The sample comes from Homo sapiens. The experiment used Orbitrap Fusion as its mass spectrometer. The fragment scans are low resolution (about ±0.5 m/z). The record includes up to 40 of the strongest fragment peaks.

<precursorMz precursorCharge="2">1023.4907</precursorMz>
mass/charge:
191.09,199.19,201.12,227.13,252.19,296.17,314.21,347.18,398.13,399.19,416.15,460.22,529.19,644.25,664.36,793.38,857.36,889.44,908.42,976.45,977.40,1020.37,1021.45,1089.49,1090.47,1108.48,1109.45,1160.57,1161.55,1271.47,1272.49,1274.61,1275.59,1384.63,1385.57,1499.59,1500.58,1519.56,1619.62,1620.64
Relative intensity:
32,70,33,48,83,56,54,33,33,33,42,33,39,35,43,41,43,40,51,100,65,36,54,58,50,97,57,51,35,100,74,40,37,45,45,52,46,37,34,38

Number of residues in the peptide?
Length: 18 residues.

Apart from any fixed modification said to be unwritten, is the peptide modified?
Yes. Modification entry: a heavy SILAC label on K18.

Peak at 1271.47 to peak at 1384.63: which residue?
Observed 113.16, residue mass 113.08, matched to leucine or isoleucine (L/I).

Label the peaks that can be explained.
y2+ at 252.19, y5+ at 664.36, y6+ at 793.38, y7+ at 908.42, y8+ at 1021.45, y9+ at 1108.48, y10+ at 1271.47, y11+ at 1384.63, y12+ at 1499.59, y14++ at 857.36, b14+ at 1519.56, b5-H2O+ at 416.15, b6-H2O+ at 529.19, b7-H2O+ at 644.25, a2+ at 191.09, y9+ 13C at 1109.45, y10+ 13C at 1272.49, y11+ 13C at 1385.57, y12+ 13C at 1500.58

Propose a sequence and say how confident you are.
SMGGTLDLYSIDEHFQPK(+8.01) - 98%

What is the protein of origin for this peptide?
Prolyl 3-hydroxylase OGFOD1 (OGFOD1, Q8N543), residues 177 to 194.

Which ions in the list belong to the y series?
y2, y5, y6, y7, y8, y9, y10, y11, y12 and y14.